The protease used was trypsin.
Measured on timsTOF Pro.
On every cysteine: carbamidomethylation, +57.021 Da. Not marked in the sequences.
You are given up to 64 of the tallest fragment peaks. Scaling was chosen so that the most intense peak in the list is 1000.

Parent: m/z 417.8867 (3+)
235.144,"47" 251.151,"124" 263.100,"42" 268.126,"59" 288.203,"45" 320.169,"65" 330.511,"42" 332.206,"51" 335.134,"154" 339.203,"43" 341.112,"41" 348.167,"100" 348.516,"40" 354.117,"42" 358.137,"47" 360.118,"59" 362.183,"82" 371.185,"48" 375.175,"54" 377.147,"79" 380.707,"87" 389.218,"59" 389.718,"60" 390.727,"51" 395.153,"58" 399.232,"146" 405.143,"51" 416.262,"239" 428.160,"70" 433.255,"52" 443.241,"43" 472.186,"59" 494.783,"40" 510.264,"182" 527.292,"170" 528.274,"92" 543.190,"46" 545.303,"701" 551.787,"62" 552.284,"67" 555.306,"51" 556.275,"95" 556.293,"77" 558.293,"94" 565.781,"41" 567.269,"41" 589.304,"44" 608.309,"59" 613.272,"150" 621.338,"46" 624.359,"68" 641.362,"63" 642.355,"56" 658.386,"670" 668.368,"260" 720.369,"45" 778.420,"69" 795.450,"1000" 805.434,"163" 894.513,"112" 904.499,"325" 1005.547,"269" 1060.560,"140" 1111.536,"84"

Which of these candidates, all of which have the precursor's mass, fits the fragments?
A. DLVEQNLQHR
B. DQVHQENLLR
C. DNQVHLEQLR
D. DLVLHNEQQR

Candidate C: DNQVHLEQLR. Matching b and y ions: 0 for A, 1 for B, 7 for C and 0 for D.

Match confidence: near certain
Labelled peaks: 251.151 (int(HL)), 288.203 (y2), 341.112 (b3-NH3), 358.137 (b3), 389.218 (y6-H2O^2+), 389.718 (y6-NH3^2+), 399.232 (y3-NH3), 416.262 (y3), 527.292 (y4-H2O), 528.274 (y4-NH3), 545.303 (y4), 641.362 (y5-NH3), 658.386 (y5), 778.420 (y6-NH3), 795.450 (y6), 894.513 (y7), 1005.547 (y8-NH3)